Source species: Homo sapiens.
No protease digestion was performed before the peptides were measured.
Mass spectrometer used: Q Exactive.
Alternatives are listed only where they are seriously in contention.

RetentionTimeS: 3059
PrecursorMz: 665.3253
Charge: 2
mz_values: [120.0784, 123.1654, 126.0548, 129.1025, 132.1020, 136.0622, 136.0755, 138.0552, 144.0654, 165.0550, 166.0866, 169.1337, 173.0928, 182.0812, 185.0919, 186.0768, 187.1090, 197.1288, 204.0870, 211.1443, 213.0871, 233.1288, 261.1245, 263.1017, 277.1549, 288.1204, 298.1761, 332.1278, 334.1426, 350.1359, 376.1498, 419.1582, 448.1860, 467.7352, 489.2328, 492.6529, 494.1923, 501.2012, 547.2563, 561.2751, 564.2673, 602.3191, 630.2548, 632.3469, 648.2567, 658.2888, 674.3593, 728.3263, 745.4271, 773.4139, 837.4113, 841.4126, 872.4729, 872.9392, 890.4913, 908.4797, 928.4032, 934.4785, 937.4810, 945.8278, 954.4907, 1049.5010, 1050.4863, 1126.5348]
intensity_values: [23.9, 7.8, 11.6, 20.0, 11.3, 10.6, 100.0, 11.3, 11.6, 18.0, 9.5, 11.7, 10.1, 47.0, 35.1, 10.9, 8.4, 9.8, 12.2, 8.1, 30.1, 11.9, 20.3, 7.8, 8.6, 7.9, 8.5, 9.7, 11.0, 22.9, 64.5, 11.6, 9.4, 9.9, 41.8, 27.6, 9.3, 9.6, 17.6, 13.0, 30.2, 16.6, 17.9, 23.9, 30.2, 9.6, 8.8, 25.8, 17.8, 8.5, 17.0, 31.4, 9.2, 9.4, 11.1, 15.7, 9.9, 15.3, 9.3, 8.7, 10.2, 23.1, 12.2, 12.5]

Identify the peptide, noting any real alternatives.
DPYLIKGM[+15.9949]DVY
Estimated confidence: very high

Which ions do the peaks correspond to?
182.0812 y1
728.3263 y6
841.4126 y7
954.4907 y8
213.0871 b2
376.1498 b3
489.2328 b4
602.3191 b5
934.4785 b8
467.7352 b8^2
1049.5010 b9
937.4810 y8-NH3
185.0919 a2
233.1288 internal PY-CO
261.1245 internal PY
277.1549 internal YL
419.1582 internal GM[+15.9949]DV
448.1860 internal KGM[+15.9949]D
136.0755 imm(Y)

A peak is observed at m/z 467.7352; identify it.
The annotation at m/z 467.7352 is b8^2, which stands for the first 8 residues (DPYLIKGM), charge 2+.